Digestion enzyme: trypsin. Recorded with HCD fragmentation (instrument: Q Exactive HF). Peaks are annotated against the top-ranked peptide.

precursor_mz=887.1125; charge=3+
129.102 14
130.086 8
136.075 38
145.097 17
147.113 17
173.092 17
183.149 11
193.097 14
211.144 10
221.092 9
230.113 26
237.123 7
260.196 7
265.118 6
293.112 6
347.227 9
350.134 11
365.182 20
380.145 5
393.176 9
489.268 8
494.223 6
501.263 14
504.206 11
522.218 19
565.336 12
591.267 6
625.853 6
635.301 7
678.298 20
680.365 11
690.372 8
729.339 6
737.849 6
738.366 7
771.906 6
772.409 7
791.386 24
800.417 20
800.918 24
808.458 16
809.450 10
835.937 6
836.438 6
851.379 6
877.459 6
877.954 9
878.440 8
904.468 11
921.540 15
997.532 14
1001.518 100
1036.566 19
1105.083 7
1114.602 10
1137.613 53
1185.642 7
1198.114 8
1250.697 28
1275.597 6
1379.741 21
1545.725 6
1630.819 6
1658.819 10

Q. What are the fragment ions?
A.
  591.267 y5
  678.298 y6 +S
  791.386 y7 +L
  904.468 y8 +L
  1001.518 y9 +P
  501.263 y9++
  1114.602 y10 +L
  1185.642 y11 +A
  997.532 y18++
  1105.083 y20++ +NT
  1198.114 y22++ +DA
  265.118 b2 +YT
  380.145 b3 +D
  1275.597 b11
  737.849 b13++ +QA
  1545.725 b14 +A
  1658.819 b15 +L
  878.440 b16++ +P
  729.339 b13-NH3++
  237.123 a2
  1630.819 a15
  136.075 imm(Y)

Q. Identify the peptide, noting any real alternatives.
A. YTDANTPDRLQQAALPLLSNAAC[Carbamidomethyl]R 0.99

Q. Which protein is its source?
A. chymotrypsin (LOC100621820, A0A8D1UM76), residues 164 to 187; the same sequence is also encoded elsewhere (other genes: 2).

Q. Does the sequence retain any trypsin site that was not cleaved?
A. Cleavage was missed after R9, for a total of 1.

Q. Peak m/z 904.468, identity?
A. The peak at m/z 904.468 is the ion y8, which here means the last 8 residues (LLSNAACR), charge 1+.